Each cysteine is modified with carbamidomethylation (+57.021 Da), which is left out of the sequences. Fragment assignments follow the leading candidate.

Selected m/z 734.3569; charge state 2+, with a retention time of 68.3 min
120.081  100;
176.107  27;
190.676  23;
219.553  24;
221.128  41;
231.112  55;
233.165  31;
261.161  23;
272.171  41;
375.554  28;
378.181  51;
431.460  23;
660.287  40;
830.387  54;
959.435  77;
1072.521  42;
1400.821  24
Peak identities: {"y2 +PR": 272.171, "y5 +CNN": 660.287, "y6 +K(ac)": 830.387, "y7 +E": 959.435, "y8 +I": 1072.521, "b2-18": 231.112, "b3-18": 378.181, "a2": 221.128, "internal FI-28": 233.165, "internal FI": 261.161, "imm F": 120.081}
Leading candidate: FTFIEK(ac)CNNPR (confidence 99%)
Monoisotopic mass: 1466.6976 Da
Precursor mass error: +1.1 ppm
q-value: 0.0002
Protein's organism: Mus musculus
Order taken from the database: F1-F3, C7-N9, P10-R11

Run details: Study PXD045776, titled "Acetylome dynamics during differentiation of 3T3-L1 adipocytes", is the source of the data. The sample derives from Mus musculus. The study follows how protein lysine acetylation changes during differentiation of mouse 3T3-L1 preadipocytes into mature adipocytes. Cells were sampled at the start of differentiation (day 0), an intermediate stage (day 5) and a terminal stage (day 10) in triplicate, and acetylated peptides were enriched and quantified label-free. Experimental condition: strain: 3T3-L1; material: differentiating adipocyte cells; extract: acetyl-lysine peptide immunoaffinity enrichment. Protein cleavage by trypsin. The peptides were measured on Q Exactive HF.